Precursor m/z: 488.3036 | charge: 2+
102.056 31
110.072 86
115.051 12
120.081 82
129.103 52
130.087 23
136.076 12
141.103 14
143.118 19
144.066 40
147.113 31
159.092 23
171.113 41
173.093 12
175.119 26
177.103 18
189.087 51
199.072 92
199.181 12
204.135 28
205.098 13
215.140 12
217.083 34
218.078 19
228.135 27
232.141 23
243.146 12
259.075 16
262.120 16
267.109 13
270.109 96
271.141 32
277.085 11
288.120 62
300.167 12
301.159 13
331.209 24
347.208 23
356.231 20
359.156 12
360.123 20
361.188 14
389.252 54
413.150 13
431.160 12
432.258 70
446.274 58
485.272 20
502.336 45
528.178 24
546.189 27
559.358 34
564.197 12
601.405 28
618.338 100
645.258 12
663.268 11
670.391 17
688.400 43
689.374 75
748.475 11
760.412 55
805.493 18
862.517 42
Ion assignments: y1 = 147.113, y2 = 389.252, y3 = 502.336, y4 = 601.405, y5 = 748.475, y6 = 805.493, y7 = 862.517, b2 = 171.113, b3 = 228.135, y1-H2O = 129.103, y1-NH3 = 130.087, a2 = 143.118, internal GGF = 262.120, internal GGFV = 361.188, imm(F) = 120.081
Rank 1: LGGFVLK[GG]K (99%)
Molecular formula: C46H78N12O11 | Monoisotopic mass: 974.5913 Da | Error: +1.4 ppm | Share of listed intensity explained: 25% | Cleavages seen: 7 of 7 | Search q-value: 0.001 | Organism: Homo sapiens
Another precursor seems to contribute: DTAAWTVGR (2+, m/z 488.75): y1 = 175.119, b2 = 217.083, y2 = 232.141, b3 = 288.120, y3 = 331.209, b4 = 359.156, y4 = 432.258, y5 = 618.338, y6 = 689.374, y7 = 760.412

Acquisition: Derived from Homo sapiens. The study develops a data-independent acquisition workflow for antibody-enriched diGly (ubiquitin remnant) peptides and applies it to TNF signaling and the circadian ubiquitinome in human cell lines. The proteins were cleaved with trypsin. Spectra from Q Exactive, fragmentation method HCD.